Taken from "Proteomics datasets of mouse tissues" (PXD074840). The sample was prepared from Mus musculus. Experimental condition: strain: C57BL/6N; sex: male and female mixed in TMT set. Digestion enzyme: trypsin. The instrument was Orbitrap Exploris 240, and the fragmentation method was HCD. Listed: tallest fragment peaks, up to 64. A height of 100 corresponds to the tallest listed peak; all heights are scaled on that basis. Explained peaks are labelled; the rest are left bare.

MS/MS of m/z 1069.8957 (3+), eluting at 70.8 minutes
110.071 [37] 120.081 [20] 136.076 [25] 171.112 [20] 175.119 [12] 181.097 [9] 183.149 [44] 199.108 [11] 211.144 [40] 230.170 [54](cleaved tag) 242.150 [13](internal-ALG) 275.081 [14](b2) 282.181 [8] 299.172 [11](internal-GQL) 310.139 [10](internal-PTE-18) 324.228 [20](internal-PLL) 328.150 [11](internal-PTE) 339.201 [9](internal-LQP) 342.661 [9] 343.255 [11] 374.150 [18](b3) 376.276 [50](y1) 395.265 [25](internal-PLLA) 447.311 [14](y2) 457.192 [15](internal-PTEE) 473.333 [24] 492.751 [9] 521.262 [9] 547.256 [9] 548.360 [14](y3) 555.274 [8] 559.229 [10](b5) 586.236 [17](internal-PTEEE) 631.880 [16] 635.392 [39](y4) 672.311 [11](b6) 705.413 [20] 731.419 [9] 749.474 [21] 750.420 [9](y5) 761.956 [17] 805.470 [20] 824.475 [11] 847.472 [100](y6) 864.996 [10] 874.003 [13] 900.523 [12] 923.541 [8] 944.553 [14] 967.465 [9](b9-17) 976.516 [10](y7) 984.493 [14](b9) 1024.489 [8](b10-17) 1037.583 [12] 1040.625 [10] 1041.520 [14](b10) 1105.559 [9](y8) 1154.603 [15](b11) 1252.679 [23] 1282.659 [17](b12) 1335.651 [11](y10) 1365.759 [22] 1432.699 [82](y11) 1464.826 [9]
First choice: NC[Carbamidomethyl]VGQLQALGLQPLLAVPTEEEPDSTAK[TMT6plex]
Certainty: 99%
Molecular formula: C136[13C]4H232N35[15N]O47S; Monoisotopic mass: 3206.6696 Da; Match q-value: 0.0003; Organism: Mus musculus; Stretches of unproven order: N1-C2, G4-Q5, Q7-L9, P13-V17, T19-E20